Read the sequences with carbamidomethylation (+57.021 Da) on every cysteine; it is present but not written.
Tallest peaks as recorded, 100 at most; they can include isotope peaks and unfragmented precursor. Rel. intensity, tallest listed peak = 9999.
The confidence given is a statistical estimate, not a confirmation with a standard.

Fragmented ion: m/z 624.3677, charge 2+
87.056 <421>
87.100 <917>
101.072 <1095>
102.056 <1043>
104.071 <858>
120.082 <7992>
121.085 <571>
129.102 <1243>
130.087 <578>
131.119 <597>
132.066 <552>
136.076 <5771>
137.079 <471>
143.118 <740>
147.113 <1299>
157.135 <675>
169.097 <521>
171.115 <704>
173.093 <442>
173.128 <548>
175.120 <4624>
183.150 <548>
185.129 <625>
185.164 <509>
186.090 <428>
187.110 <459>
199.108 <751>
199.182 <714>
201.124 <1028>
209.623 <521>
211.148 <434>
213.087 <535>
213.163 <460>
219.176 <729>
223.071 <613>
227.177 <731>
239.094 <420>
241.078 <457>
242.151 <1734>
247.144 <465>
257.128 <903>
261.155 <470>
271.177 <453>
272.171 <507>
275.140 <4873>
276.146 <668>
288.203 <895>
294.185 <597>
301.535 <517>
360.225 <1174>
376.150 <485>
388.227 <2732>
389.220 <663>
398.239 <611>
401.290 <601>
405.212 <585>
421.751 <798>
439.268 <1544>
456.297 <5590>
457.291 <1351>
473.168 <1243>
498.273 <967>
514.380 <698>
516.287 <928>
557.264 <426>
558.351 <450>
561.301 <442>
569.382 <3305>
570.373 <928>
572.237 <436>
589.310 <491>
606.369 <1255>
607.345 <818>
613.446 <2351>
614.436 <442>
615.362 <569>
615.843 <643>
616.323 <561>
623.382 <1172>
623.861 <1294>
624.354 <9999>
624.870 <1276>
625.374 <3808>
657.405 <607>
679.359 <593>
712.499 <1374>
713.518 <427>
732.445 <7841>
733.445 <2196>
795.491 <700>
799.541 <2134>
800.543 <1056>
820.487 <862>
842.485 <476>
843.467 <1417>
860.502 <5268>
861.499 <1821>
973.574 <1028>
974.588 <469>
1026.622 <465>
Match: [+27.9949]-VFLQYLPAIR (prob. 85%)
Modified residues: formylation on the N-terminus
Intensity explained: 54%
Bond coverage: 7 of 9
Source protein: Guanine nucleotide-binding protein subunit alpha-13 (GNA13, Q14344)
Location: 141-150
Measured neutral mass: 1246.721 Da
Residues whose order the peaks leave open: V1-F2, P7-A8
Peaks accounted for: 175.120 = y1, 288.203 = y2, 456.297 = y4, 569.382 = y5, 732.445 = y6, 860.502 = y7, 973.574 = y8, 275.140 = b2, 388.227 = b3, 516.287 = b4, 679.359 = b5, 271.177 = y2-NH3, 439.268 = y4-NH3, 843.467 = y7-NH3, 257.128 = b2-H2O, 498.273 = b4-H2O, 247.144 = a2, 360.225 = a3, 615.362 = precursor-H2O(2+), 615.843 = precursor-NH3(2+), 157.135 = int(AI-CO), 169.097 = int(PA), 185.129 = int(AI), 242.151 = int(LQ), 389.220 = int(FLQ), 405.212 = int(LQY), 101.072 = Q immonium, 120.082 = F immonium, 136.076 = Y immonium, 121.085 = F immonium M+1, 137.079 = Y immonium M+1, 276.146 = b2 M+1, 733.445 = y6 M+1, 861.499 = y7 M+1

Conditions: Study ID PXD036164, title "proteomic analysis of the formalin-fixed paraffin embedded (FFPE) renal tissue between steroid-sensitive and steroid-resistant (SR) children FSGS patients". Material from Homo sapiens was analysed. The sample: material: kidney biopsy, formalin-fixed paraffin-embedded; clinical group: focal segmental glomerulosclerosis (children). Protein cleavage by trypsin. The peptide ions were fragmented by HCD; the mass spectrometer was Q Exactive HF.